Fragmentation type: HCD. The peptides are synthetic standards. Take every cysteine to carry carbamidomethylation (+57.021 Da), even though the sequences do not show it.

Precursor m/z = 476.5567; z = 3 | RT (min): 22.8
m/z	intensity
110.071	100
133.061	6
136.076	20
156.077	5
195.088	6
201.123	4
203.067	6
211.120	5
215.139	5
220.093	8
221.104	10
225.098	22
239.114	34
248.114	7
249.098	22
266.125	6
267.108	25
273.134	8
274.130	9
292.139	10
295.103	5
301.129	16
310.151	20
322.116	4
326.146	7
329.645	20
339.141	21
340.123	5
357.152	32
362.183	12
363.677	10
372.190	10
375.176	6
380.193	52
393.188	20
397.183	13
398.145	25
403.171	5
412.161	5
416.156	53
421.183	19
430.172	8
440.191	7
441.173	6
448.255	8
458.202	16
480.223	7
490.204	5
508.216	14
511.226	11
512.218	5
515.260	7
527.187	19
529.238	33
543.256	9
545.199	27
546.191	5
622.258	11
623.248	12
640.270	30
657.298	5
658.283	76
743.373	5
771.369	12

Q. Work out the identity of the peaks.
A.
| m/z | ion |
|---|---|
| 133.061 | y1 +N |
| 220.093 | y2 +S |
| 357.152 | y3 +H |
| 458.202 | y4 +T |
| 529.238 | y5 +A |
| 657.298 | y6 +Q |
| 380.193 | b3 +LEH |
| 543.256 | b4 +Y |
| 658.283 | b5 +D |
| 329.645 | b5^2 |
| 771.369 | b6 +L |
| 203.067 | y2-NH3 |
| 339.141 | y3-H2O |
| 340.123 | y3-NH3 |
| 440.191 | y4-H2O |
| 441.173 | y4-NH3 |
| 511.226 | y5-H2O |
| 362.183 | b3-H2O |
| 640.270 | b5-H2O |
| 215.139 | a2 |
| 515.260 | a4 |
| 743.373 | a6 |
| 211.120 | int(TH-CO) |
| 221.104 | int(TH-H2O) |
| 225.098 | int(HS) |
| 239.114 | int(TH) |
| 249.098 | int(EH-H2O) |
| 267.108 | int(EH) |
| 273.134 | int(HY-CO) |
| 292.139 | int(ATH-H2O) |
| 301.129 | int(HY) |
| 310.151 | int(ATH) |
| 326.146 | int(THS) |
| 397.183 | int(ATHS) |
| 412.161 | int(EHY-H2O) |
| 416.156 | int(HYD) |
| 430.172 | int(EHY) |
| 545.199 | int(EHYD) |
| 110.071 | immonium H |
| 136.076 | immonium Y |

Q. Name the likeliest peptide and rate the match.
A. LEHYDLQATHSN
Probability correct: 0.99

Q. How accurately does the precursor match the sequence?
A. The mass error is +0.4 ppm, as the calculated m/z is 476.5565.